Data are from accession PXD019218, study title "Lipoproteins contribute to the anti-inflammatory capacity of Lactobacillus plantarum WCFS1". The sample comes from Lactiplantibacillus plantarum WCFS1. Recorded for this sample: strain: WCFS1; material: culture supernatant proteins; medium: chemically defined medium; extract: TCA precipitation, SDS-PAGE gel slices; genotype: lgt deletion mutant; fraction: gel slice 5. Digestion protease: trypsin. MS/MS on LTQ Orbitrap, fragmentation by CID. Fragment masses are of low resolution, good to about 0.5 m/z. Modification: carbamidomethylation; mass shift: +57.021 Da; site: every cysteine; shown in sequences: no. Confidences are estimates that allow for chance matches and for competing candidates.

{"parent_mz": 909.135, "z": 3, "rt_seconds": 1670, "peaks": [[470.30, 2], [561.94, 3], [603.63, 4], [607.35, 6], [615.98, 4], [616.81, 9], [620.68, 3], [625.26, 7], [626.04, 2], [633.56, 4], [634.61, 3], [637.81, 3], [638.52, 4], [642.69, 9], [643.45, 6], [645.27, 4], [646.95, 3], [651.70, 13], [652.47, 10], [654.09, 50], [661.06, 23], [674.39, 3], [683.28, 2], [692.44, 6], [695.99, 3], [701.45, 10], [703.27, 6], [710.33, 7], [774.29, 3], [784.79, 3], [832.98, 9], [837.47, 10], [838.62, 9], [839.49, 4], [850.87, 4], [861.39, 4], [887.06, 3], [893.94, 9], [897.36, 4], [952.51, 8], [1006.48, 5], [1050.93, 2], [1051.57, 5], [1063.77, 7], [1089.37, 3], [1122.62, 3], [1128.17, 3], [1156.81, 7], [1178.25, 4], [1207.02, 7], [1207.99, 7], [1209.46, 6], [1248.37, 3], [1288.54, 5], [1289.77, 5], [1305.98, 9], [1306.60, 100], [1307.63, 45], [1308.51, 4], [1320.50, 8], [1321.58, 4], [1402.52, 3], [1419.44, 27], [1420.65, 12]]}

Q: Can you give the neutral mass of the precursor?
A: From (m/z − 1.00728) × 3 we get 2724.383 Da.

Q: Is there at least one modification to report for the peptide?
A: No, nothing to report.

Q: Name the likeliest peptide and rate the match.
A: NPTTGKDFTTDAAVPSAVDYNLTKAK - high

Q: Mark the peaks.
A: 651.70 (b13-H2O++), 654.09 (y12++), 661.06 (b13++), 674.39 (y6+), 701.45 (b14-H2O++), 710.33 (b14++), 832.98 (y24-H2O+++), 837.47 (y7+), 861.39 (b8+), 952.51 (y8+), 1006.48 (y19++), 1051.57 (y9+), 1122.62 (y10+), 1128.17 (y21++), 1207.02 (y23++), 1209.46 (y11+), 1305.98 (y25++), 1306.60 (y12+), 1307.63 (y12+ isotope), 1320.50 (b13+), 1321.58 (b13+ isotope), 1419.44 (b14+)

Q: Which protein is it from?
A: Oligopeptide ABC transporter, substrate binding protein (oppA, F9UN51), residues 349 to 374.

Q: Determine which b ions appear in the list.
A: b8, b13 and b14.

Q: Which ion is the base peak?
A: Ion y12+ is the peak at m/z 1306.60: the last 12 residues (PSAVDYNLTKAK), charge 1+.

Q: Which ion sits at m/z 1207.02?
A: The ion y23++ accounts for m/z 1207.02: the last 23 residues (TGKDFTTDAAVPSAVDYNLTKAK), charge 2+.